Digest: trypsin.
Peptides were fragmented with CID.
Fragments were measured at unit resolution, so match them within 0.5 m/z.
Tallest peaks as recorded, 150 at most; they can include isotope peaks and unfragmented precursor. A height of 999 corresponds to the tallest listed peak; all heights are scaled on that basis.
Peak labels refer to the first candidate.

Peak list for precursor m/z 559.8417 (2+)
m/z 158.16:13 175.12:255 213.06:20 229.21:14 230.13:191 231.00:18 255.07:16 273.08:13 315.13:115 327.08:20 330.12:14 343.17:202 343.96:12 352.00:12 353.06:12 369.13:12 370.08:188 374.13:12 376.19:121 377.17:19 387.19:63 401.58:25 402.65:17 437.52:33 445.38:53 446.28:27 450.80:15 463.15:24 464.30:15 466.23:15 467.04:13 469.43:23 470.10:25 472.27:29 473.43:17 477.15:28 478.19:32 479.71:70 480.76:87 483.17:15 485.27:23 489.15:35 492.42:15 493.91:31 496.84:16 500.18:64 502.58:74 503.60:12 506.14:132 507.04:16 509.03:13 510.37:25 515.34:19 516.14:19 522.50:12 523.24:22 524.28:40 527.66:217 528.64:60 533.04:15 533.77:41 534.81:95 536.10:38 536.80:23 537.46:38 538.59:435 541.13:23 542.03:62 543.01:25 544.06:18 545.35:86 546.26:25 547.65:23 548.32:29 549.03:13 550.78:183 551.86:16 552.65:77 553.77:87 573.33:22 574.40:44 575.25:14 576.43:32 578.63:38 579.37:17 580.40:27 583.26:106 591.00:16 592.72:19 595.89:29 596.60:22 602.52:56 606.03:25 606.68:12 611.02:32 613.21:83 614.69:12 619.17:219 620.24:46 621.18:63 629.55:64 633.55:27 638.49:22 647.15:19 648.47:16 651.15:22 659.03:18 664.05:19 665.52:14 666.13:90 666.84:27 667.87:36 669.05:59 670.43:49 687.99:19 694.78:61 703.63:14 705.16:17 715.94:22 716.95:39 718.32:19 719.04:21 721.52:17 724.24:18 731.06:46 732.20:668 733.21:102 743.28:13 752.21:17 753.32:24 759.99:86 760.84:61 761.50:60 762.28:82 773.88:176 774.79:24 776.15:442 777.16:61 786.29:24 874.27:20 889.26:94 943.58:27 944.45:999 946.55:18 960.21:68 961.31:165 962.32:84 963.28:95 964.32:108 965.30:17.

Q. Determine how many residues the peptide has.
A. Length: 7 residues.

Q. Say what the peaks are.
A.
175.12  y1
387.19  y3
500.18  y4
613.21  y5
776.15  y6
343.17  b1
506.14  b2
619.17  b3
732.20  b4
944.45  b6
370.08  y3-17
315.13  a1
478.19  a2
550.78  precursor-18(2+)
507.04  b2 13C
620.24  b3 13C
733.21  b4 13C
777.16  y6 13C

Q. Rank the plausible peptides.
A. [TMT6plex]-IYLLPDR
Certainty: fairly confident, 90%

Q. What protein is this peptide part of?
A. Synaptotagmin-3 (Syt3, O35681), residues 338 to 344 (other genes whose proteins hold it: 4).

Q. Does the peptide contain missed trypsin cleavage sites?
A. No.

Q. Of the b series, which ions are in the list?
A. b1, b2, b3, b4 and b6.

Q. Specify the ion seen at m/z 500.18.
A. m/z 500.18 is assigned as y4, that is, the last 4 residues (LPDR), charge 1+.